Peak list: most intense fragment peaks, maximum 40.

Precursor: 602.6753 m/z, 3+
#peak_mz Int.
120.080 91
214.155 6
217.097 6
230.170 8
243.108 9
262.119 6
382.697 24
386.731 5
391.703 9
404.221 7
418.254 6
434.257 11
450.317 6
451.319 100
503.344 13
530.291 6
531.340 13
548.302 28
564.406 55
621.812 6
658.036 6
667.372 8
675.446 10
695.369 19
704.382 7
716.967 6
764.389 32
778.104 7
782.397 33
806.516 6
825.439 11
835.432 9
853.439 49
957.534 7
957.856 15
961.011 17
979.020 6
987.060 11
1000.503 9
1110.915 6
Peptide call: [TMTpro]-EGGFSAFNQLK[TMTpro]
Probability: 0.99
Modifications: a TMTpro tag on the N-terminus and a TMTpro tag on K11
Theoretical neutral mass: 1804.9969 Da
Share of listed intensity explained: 71%
Bonds covered: 8 of 10
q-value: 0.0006
Source protein: Mitochondrial inner membrane m-AAA protease component paraplegin (SPG7, Q9UQ90)
Species: Homo sapiens
Measured neutral mass: 1805.004 Da
Stretches of unproven order: N8-Q9
Identified fragments: F immonium = 120.080, internal-NQ = 243.108, internal-FN = 262.119, b1 = 434.257, y1 = 451.319, b3-H2O = 530.291, b3 = 548.302, y2 = 564.406, a4 = 667.372, y3-NH3 = 675.446, b4 = 695.369, b5-H2O = 764.389, b5 = 782.397, y4 = 806.516, a6 = 825.439, b6-H2O = 835.432, b6 = 853.439, b7 = 1000.503

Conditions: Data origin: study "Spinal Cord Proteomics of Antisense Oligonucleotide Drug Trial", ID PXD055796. Sample organism: Homo sapiens. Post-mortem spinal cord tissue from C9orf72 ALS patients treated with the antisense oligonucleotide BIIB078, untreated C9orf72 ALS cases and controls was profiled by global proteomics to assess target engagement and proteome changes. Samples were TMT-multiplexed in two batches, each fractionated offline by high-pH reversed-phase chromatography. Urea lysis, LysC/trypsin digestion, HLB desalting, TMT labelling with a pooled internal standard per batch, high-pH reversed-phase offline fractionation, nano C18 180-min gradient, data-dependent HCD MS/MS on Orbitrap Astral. Conditions of this sample: run type: fraction series; material: spinal cord tissue; extract: high-pH reversed-phase peptide fraction; fraction: 05. Digestion enzyme: trypsin. Spectra were acquired by HCD fragmentation; the instrument was Orbitrap Astral.